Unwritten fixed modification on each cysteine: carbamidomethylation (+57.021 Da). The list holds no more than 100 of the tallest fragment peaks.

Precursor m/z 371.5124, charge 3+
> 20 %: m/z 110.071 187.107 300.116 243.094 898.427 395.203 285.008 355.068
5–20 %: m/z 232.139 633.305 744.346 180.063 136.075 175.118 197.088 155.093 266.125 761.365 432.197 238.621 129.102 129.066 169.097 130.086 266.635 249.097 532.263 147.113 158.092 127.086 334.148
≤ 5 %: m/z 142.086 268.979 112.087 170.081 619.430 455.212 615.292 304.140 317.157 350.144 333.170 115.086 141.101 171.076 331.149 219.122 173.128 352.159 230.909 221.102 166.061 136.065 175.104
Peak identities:
y(1) +R	175.12
y(2) +G	232.14
y(3) +Y	395.20
y(4) +H	532.26
y(4)(2+)	266.64
y(5) +T	633.31
y(5)(2+)	317.16
y(6) +Q	761.37
y(7) +H	898.43
y(8)(3+) +V	333.17
b(3) +DVH	352.16
y(1)-NH3	158.09
y(5)-H2O	615.29
y(6)-NH3	744.35
b(3)-H2O	334.15
b(7)-H2O(2+)	432.20
a(2)	187.11
int. HQ	266.13
imm H	110.07
imm R-NH3	112.09
imm Y	136.08
Putative IDs:
1) DVHQTHYGR (firm)
PTMs: none; Formula: C47H69N17O15; Matched intensity: 58%

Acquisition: Protein digestion was performed with trypsin. Which instrument? Q Exactive. Multiply charged fragments may be listed at their singly charged m/z, since the data were charge-deconvoluted.